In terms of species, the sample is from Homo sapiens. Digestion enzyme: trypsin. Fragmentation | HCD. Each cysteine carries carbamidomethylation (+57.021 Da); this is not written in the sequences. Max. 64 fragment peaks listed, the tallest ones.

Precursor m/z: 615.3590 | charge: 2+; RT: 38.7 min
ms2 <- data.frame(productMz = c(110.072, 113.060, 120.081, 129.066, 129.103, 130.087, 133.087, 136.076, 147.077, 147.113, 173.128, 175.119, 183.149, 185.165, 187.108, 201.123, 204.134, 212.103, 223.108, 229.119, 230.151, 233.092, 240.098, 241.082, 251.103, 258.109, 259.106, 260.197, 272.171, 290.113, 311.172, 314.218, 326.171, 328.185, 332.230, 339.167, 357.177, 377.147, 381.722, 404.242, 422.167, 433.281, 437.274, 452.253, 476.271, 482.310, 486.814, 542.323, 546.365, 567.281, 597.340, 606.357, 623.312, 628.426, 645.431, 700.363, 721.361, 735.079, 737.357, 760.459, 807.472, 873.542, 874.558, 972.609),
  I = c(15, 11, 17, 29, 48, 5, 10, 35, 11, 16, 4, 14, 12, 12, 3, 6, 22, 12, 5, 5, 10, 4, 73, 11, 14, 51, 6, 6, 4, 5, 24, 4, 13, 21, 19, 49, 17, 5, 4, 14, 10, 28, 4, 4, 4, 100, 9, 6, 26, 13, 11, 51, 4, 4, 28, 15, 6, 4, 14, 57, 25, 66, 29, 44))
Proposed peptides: {"EQVLDVLTKGK": "99%"}
Mods: none | Chemical formula: C54H96N14O18 | Monoisotopic mass: 1228.7027 Da | Mass error: +0.6 ppm | Explained intensity: 58% | Backbone bonds with an ion: 9 of 10
Peak labels: 147.113 y1+; 204.134 y2+; 332.230 y3+; 433.281 y4+; 546.365 y5+; 645.431 y6+; 760.459 y7+; 873.542 y8+; 437.274 y8++; 972.609 y9+; 486.814 y9++; 258.109 b2+; 357.177 b3+; 129.103 y1-H2O+; 130.087 y1-NH3+; 187.108 y2-NH3+; 314.218 y6-H2O++; 542.323 y10-NH3++; 240.098 b2-H2O+; 241.082 b2-NH3+; 339.167 b3-H2O+; 452.253 b4-H2O+; 567.281 b5-H2O+; 606.357 prec-H2O++; 201.123 int. LD-CO; 229.119 int. LD; 230.151 int. TK; 328.185 int. VLD
Likely interfering peptide: YSGNPLDPPLR, 2+, precursor 614.82. Ions: 175.119 y1+; 251.103 b2+; 422.167 b4+; 482.310 y4+; 597.340 y5+; 807.472 y7+